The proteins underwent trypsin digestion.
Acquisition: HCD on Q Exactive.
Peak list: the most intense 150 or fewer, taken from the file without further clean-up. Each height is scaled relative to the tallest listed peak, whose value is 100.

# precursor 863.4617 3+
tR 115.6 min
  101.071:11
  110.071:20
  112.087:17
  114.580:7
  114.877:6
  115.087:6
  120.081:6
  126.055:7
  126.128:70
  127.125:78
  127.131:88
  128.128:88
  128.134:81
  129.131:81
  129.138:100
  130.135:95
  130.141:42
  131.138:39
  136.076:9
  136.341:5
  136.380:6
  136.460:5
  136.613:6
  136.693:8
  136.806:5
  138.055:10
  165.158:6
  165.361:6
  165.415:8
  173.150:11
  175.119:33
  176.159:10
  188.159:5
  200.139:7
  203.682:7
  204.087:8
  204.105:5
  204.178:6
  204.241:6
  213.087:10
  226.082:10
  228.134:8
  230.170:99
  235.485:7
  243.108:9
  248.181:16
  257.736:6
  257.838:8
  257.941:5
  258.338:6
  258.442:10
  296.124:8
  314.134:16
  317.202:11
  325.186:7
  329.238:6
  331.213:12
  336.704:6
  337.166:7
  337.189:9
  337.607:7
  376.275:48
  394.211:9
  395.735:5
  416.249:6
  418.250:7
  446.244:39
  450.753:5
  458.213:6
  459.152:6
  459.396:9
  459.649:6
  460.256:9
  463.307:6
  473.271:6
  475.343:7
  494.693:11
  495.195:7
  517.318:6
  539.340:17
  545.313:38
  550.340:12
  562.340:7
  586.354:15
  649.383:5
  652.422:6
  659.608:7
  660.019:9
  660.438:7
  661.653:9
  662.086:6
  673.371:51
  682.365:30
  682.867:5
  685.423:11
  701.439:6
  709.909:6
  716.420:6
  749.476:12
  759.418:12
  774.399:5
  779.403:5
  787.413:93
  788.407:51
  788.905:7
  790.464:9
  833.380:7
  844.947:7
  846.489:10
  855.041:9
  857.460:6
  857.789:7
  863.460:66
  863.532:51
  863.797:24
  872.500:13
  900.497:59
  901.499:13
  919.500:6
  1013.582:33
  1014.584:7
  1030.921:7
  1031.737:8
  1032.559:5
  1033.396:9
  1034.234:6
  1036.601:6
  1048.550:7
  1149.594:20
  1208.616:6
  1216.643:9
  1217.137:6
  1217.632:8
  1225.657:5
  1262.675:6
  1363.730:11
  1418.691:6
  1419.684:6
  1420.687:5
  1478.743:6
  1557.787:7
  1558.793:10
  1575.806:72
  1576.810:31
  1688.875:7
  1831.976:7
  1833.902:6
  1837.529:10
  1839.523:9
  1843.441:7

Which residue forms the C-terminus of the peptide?
Arginine, R.

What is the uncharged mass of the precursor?
Result 2587.363 Da; calc: (m/z − 1.00728) × 3.

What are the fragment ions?
- reporter ion, 129.138
- whole tag, 230.170
- reporter ion, 130.135
- b5, 787.413
- reporter ion, 127.131
- reporter ion, 128.128
- reporter ion, 129.131
- reporter ion, 128.134
- reporter ion, 127.125
- y11, 1575.806
- reporter ion, 126.128
- precursor^3+, 863.460
- b6, 900.497
- b4, 673.371
- y11^2+, 788.407
- reporter ion, 130.141
- b2, 446.244
- reporter ion, 131.138
- b3, 545.313
- y1, 175.119
- b7, 1013.582
- y11 isotope, 1576.810
- y9^2+, 682.365
- precursor^3+ isotope, 863.797
- y7, 1149.594
- imm R-17, 112.087
- int. PDT, 314.134
- b6 isotope, 901.499
- a6, 872.500
- a5, 759.418
- y3^2+, 331.213
- b1, 317.202
- y9, 1363.730
- imm Q, 101.071
- int. PD, 213.087
- y11-18 isotope, 1558.793
- y5^2+, 460.256
- int. QN, 243.108
- y4, 790.464
- int. PDT-18, 296.124
- int. VQ, 228.134
- y12^2+, 844.947
- y12, 1688.875
- a2, 418.250
- precursor-18^3+ isotope, 857.789
- y11-18, 1557.787
- y11^2+ isotope, 788.905
- b7 isotope, 1014.584
- int. VQ-28, 200.139
- y6, 1048.550
- y8, 1262.675
- y5, 919.500
- precursor-18^3+, 857.460
- a3, 517.318
- y10, 1478.743
- y11-18^2+, 779.403
- y4^2+, 395.735
- y9^2+ isotope, 682.867
- b9, 1225.657

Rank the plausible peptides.
(+229.16)-SEVQNLLPDTITEEEK(+229.16)ER
Conf.: confident